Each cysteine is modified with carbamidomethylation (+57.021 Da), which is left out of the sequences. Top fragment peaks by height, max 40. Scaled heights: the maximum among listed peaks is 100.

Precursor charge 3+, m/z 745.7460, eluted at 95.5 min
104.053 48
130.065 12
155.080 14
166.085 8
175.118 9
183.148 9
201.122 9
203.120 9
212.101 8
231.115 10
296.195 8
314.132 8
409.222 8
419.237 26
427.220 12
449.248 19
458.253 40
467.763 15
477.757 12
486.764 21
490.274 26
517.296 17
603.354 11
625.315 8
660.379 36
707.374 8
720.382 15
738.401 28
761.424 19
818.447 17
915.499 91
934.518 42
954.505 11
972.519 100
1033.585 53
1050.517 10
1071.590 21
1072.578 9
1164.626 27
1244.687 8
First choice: LPTDPLTPVVMVGPGTGLAPFR
How sure: 0.98
Mods: none | Monoisotopic mass: 2234.2133 Da | Error: +1.3 ppm | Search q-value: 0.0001 | Measured neutral mass: 2234.216 Da
Explained peaks: 104.05 imm M | 155.08 int(GP) | 175.12 y1 | 183.15 a2 | 203.12 int(VM-CO) | 212.10 int(GPG) | 231.12 int(VM) | 296.20 int(PVV) | 314.13 int(PTD) | 419.24 y3 | 427.22 b4 | 449.25 y9-H2O(2+) | 458.25 y9(2+) | 477.76 y10-H2O(2+) | 486.76 y10(2+) | 490.27 y4 | 603.35 y5 | 625.32 int(PTDPLT) | 660.38 y6 | 720.38 b7-H2O | 738.40 b7 | 761.42 y7 | 818.45 y8 | 915.50 y9 | 934.52 b9 | 954.51 y10-H2O | 972.52 y10 | 1033.59 b10 | 1071.59 y11 | 1164.63 b11

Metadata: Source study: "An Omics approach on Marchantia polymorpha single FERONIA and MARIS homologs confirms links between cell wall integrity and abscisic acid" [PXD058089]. The sample was obtained from Marchantia polymorpha. Conditions of this sample: run type: fraction series; material: thallus with rhizoids; pooled conditions: Tak-1, Tak-2, Mpfer-1, Mpmri-1; extract: strong cation exchange fractionation; fraction: SCX fraction 7. The sample was digested using trypsin. Fragmentation was carried out by HCD, with Q Exactive Plus as the instrument.